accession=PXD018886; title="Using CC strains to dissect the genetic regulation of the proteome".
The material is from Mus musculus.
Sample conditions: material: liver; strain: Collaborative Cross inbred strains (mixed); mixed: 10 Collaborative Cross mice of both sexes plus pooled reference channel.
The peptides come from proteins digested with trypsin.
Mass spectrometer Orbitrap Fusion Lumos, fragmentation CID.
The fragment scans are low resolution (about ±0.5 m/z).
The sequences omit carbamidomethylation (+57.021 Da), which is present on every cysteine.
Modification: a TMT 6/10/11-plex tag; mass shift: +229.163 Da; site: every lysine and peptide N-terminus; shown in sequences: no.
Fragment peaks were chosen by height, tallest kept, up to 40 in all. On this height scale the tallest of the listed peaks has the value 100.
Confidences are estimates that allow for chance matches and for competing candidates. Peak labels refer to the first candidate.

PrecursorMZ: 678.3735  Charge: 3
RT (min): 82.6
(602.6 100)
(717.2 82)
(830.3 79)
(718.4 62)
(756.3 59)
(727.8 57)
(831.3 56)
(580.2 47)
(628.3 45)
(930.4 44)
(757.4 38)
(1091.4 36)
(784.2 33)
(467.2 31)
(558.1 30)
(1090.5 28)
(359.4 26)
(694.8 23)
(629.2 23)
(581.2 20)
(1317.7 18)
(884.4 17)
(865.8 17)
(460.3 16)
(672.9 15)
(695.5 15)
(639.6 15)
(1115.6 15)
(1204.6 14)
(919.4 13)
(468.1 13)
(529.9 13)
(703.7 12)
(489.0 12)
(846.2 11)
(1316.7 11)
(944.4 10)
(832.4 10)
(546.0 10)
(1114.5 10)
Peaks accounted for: y3 +YER = 467.2, y4 +L = 580.2, y5 +H = 717.2, y6 +L = 830.3, y9 +GNI = 1114.5, y10++ +Y = 639.6, y11++ +Q = 703.7, y14++ +LGD = 846.2, b4 = 628.3, b5 +Q = 756.3, b6 +Y = 919.4, b6++ = 460.3, b7++ +G = 489.0, b8 +N = 1090.5, b8++ = 546.0, b9++ +I = 602.6, b10 +L = 1316.7, b11++ +H = 727.8, b12++ +L = 784.2, b13++ +Y = 865.8, b14++ +E = 930.4, y11-NH3++ or y11-H2O++ = 694.8, y3 13C = 468.1, y4 13C = 581.2, b4 13C = 629.2, b5 13C = 757.4
Suggested sequence: ILGDQYGNILHLYER
Confidence: firm, 99%
Close rivals: n/a
Formula: C90[13C]4H146N23[15N]O26 | Monoisotopic mass: 2032.0945 Da | Precursor error: +2.1 ppm | Backbone bonds with an ion: 12 of 14 | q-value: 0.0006 | Neutral mass: 2032.099 Da | Cleavage: one end was not made by the enzyme | Order taken from the database: L2-D4